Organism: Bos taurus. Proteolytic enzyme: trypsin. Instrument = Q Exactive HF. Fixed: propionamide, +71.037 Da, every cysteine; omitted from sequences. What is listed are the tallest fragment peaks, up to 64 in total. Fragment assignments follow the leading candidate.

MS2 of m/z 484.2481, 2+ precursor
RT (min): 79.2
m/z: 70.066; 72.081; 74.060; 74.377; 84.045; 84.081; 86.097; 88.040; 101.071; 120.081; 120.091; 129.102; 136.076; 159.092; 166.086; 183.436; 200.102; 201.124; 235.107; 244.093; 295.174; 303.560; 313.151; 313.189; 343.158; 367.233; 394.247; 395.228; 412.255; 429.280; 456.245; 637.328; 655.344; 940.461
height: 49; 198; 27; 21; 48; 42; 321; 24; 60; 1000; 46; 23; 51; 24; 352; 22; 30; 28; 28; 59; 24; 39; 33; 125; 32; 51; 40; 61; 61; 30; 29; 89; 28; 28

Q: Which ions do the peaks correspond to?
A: y1 +F 166.086, y2 +F 313.151, b2 +QA 200.102, b3 +L 313.189, b4 +V 412.255, b6 +QD 655.344, b3-H2O 295.174, b4-H2O 394.247, b4-NH3 395.228, b6-H2O 637.328, a1 101.071, internal QD 244.093, internal VQD 343.158, internal LVQD 456.245, imm(V) 72.081, imm(Q-NH3) 84.045, imm(L/I) 86.097, imm(D) 88.040, imm(F) 120.081

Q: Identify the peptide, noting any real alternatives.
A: QALVQDFF
Confidence: confident, 98%